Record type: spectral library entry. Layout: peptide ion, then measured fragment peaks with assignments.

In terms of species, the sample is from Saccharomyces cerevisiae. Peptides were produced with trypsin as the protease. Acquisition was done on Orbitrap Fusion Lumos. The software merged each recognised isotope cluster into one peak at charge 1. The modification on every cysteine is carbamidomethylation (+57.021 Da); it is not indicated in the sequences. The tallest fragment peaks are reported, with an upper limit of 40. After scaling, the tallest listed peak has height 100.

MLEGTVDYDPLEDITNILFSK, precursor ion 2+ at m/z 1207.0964
{183.150, 8}
{217.137, 20} = a2
{222.764, 9}
{231.817, 7}
{234.146, 10} = y2
{240.135, 14}
{245.132, 20} = b2
{303.986, 8}
{307.360, 7}
{340.668, 7}
{343.309, 8}
{361.532, 8}
{369.179, 10}
{381.215, 12} = y3
{428.220, 9}
{455.214, 11} = internal DPLE
{466.195, 9}
{494.298, 19} = y4
{531.772, 8}
{568.293, 10}
{721.426, 20} = y6
{822.475, 15} = y7
{896.477, 15}
{923.128, 9}
{969.710, 8}
{1003.981, 11}
{1004.270, 11}
{1050.588, 10} = y9
{1179.618, 10} = y10
{1289.594, 11}
{1389.764, 100} = y12
{1504.803, 16} = y13
{1783.878, 17}
Confidence: very high, 99%

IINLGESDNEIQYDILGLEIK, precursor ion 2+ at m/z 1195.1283
{199.180, 34} = a2
{200.139, 26} = internal IN-CO
{227.175, 28} = b2
{228.134, 31} = internal IN
{260.197, 25} = y2
{285.156, 14} = internal NLG
{300.156, 17} = internal LGE
{341.219, 100} = b3
{371.230, 20} = y3-H2O
{389.240, 21} = y3
{413.239, 12} = internal LGLE
{414.198, 14} = internal NLGE
{426.309, 7} = a4
{454.303, 9} = b4
{502.323, 12} = y4
{520.242, 8} = internal IQYD
{533.225, 8}
{559.346, 76} = y5
{632.216, 8}
{640.359, 10}
{672.430, 59} = y6
{718.306, 16}
{785.515, 36} = y7
{789.344, 9}
{900.542, 43} = y8
{940.423, 7}
{955.403, 10}
{1063.605, 71} = y9
{1068.485, 10} = b10-NH3
{1085.509, 12} = b10
{1174.642, 33} = y10-NH3
{1191.663, 96} = y10
{1304.748, 64} = y11
{1433.791, 23} = y12
{1548.835, 35}
{1662.861, 30} = y14
{1749.893, 65} = y15
{1879.939, 16}
{1919.939, 7}
{1935.957, 65} = y17
Confidence: very high, 99%

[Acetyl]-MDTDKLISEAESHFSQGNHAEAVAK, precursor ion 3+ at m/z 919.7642
{218.150, 20} = y2
{289.085, 16} = b2
{388.256, 17} = y4
{517.299, 9} = y5
{588.336, 9} = y6
{728.329, 17} = b6-H2O
{746.340, 38} = b6
{859.424, 13} = b7
{896.459, 14} = y9
{1041.476, 9}
{1111.547, 51} = y11
{1258.618, 45} = y12
{1275.581, 8} = b11
{1344.601, 10} = b12-H2O
{1362.611, 14} = b12
{1395.677, 20} = y13
{1471.671, 10} = a13
{1482.695, 15}
{1482.706, 9} = y14
{1499.670, 18} = b13
{1582.652, 13}
{1646.740, 9} = b14
{1682.783, 12} = y16
{1808.825, 9}
{1898.864, 52} = y18
{1993.925, 9} = y19-H2O
{2011.954, 54} = y19
{2032.893, 17} = b18
{2107.016, 9} = y20-H2O
{2125.032, 42} = y20
{2141.959, 12} = a19
{2169.944, 15} = b19
{2240.993, 14} = b20
{2352.017, 13} = b21-H2O
{2370.035, 57} = b21
{2441.071, 60} = b22
{2468.199, 9}
{2583.227, 10}
{2739.264, 33}
{2756.278, 100}
Confidence: very high, 99%

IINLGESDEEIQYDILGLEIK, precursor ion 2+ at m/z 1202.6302
{200.140, 21} = internal IN-CO
{200.783, 22}
{203.023, 27}
{207.353, 26}
{227.175, 39} = b2
{228.135, 30} = internal IN
{285.157, 26} = internal NLG
{293.812, 27}
{341.219, 100} = b3
{384.126, 24}
{385.353, 23}
{394.403, 31}
{426.308, 30}
{559.346, 76} = y5
{653.570, 27}
{1061.313, 34}
{1063.606, 42} = y9
{1191.665, 92} = y10
{1232.633, 47}
{1304.758, 62} = y11
{1533.890, 28}
{1595.970, 31}
{1663.745, 29}
{1677.849, 37} = y14
{1764.886, 51} = y15
{1892.989, 29}
{1893.951, 53} = y16
{1950.953, 67} = y17
Confidence: very high, 99%